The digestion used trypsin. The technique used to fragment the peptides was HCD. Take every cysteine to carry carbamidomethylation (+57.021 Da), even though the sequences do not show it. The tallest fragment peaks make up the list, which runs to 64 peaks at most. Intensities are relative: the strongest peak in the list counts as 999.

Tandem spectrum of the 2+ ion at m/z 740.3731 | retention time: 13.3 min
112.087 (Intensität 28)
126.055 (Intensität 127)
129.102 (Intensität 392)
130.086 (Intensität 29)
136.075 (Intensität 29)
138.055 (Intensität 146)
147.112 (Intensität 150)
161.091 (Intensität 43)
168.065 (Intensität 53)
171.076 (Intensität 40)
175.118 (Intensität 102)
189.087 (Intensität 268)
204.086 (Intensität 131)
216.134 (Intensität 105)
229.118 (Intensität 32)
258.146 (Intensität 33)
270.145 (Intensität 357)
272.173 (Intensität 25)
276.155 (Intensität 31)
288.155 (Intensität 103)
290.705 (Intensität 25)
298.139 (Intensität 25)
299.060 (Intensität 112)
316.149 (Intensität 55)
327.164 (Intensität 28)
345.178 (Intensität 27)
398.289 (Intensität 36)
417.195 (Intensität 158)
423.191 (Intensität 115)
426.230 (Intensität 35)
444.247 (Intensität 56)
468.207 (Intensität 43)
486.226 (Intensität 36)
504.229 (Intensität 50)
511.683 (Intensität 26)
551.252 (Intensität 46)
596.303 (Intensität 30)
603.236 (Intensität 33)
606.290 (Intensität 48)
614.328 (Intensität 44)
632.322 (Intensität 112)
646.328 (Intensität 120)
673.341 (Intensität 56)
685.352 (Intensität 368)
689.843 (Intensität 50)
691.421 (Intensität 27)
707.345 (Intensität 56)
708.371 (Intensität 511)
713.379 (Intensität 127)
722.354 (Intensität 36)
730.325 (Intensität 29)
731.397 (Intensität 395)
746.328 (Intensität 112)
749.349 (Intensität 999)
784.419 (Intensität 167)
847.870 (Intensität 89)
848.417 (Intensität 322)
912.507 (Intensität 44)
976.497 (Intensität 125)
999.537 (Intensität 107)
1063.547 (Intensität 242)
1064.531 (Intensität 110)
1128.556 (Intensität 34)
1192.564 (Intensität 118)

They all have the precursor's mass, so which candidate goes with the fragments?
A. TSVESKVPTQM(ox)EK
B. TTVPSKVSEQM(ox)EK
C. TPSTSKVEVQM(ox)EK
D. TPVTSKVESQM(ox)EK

Option A. Count of matched b and y ions: 16 for A, 5 for B, 5 for C and 5 for D.

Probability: 99%
Peak assignments:
147.112 → y1
276.155 → y2
423.191 → y3
551.252 → y4
749.349 → y6
848.417 → y7
976.497 → y8
1063.547 → y9
646.328 → y11 2+
689.843 → y12 2+
189.087 → b2
288.155 → b3
417.195 → b4
504.229 → b5
632.322 → b6
731.397 → b7
129.102 → y1-H2O
130.086 → y1-NH3
258.146 → y2-H2O
685.352 → y6-CH4SO
784.419 → y7-CH4SO
912.507 → y8-CH4SO
614.328 → y11-CH4SO 2+
171.076 → b2-H2O
270.145 → b3-H2O
486.226 → b5-H2O
713.379 → b7-H2O
161.091 → a2
708.371 → prec-CH4SO 2+
216.134 → int. SK
229.118 → int. VE
298.139 → int. SVE-H2O
316.149 → int. SVE
327.164 → int. PTQ
345.178 → int. ESK
426.230 → int. VPTQ
444.247 → int. VESK